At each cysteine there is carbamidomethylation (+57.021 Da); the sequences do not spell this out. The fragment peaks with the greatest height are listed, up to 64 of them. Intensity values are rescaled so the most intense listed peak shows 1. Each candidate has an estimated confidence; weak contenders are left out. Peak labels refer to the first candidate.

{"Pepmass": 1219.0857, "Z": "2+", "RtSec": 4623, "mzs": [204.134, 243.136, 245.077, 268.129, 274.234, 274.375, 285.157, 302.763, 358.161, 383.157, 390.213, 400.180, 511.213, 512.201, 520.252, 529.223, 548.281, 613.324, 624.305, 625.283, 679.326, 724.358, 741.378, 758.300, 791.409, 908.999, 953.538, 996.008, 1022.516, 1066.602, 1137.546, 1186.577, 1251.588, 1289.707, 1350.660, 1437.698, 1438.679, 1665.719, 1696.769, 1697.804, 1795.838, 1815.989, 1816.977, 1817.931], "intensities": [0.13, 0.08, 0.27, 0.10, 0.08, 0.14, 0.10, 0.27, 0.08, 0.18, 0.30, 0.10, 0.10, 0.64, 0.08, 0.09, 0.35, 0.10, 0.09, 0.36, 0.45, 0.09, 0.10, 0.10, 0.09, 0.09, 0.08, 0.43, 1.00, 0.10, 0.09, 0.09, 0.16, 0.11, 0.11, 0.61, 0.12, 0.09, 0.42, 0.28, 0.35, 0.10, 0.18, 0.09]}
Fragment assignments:
- y2 +GK, 204.134
- y3 +W, 390.213
- y5 +SA, 548.281
- y6 +M, 679.326
- y9 +PFV, 1022.516
- y10 +D, 1137.546
- y11 +N, 1251.588
- y12 +V, 1350.660
- y13 +S, 1437.698
- y15 +CV, 1696.769
- y16 +V, 1795.838
- b3 +QGV, 285.157
- b4 +D, 400.180
- b5 +E, 529.223
- b7 +IV, 741.378
- b11, 1186.577
- b3-NH3, 268.129
- b4-NH3, 383.157
- b5-H2O, 511.213
- b5-NH3, 512.201
- b6-H2O, 624.305
- b6-NH3, 625.283
- b7-NH3, 724.358
- int. EI, 243.136
- int. DE, 245.077
- int. DEI, 358.161
Best hit: QGVDEIVCVSVNDPFVMSAWGK (almost certain)
Chemical formula: C107H165N27O34S2; Theoretical neutral mass: 2436.1454 Da; Precursor error: +4.7 ppm; Cleavages seen: 14 of 21; Source protein: Peroxiredoxin-5 (Prx5, Q960M4); Residues: 98-119; Organism: Drosophila melanogaster; Order not shown by the fragments: Q1-V3, C8-V9, P14-V16, S18-A19, G21-K22

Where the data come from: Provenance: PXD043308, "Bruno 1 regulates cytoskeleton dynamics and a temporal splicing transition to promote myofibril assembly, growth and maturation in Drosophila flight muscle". The sample material stems from Drosophila melanogaster. Experimental condition: material: flight muscle. Cleaved with trypsin. For these measurements the instrument was Q Exactive HF and fragmentation was done by HCD.